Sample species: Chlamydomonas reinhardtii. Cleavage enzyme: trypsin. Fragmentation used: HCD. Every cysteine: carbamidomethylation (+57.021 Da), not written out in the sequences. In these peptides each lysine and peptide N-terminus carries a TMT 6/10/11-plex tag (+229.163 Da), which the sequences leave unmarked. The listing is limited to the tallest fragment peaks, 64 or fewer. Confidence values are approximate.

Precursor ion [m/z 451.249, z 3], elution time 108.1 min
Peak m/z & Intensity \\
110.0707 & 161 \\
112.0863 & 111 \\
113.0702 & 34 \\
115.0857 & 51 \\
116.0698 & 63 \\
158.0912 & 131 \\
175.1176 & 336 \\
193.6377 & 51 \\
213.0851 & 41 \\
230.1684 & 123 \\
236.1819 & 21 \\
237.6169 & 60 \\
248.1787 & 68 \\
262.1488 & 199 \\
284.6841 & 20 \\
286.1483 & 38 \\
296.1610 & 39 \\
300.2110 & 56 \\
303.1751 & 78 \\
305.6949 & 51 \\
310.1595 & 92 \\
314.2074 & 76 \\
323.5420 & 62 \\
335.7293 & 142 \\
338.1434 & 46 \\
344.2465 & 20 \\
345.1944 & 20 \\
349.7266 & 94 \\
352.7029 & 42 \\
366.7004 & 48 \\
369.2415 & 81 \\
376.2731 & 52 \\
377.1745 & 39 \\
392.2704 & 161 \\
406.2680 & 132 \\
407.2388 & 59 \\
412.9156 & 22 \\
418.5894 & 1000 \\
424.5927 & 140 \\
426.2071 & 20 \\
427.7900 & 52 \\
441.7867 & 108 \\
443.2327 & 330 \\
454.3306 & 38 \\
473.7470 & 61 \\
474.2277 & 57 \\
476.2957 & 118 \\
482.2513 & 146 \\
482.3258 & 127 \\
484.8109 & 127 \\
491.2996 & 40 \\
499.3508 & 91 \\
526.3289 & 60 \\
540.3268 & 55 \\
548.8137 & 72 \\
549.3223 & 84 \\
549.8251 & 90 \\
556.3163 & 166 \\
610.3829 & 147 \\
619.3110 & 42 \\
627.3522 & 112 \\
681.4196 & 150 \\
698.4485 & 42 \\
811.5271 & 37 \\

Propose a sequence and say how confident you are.
RLQALAS[+79.9663]QR [90%]

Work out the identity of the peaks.
112.0863 = R-NH3 immonium, 158.0912 = y1-NH3, 175.1176 = y1, 193.6377 = b1++, 230.1684 = cleaved tag, 286.1483 = y2-NH3, 303.1751 = y2, 305.6949 = b3-NH3++, 314.2074 = b3++, 349.7266 = b4++, 406.2680 = b5++, 418.5894 = parent-H3PO4+++, 441.7867 = b6++, 443.2327 = y4-H3PO4, 476.2957 = b7-H3PO4++, 482.3258 = b2-NH3, 499.3508 = b2, 540.3268 = b8-H3PO4++, 556.3163 = y5-H3PO4, 610.3829 = b3-NH3, 627.3522 = y6-H3PO4, 681.4196 = b4-NH3, 698.4485 = b4, 811.5271 = b5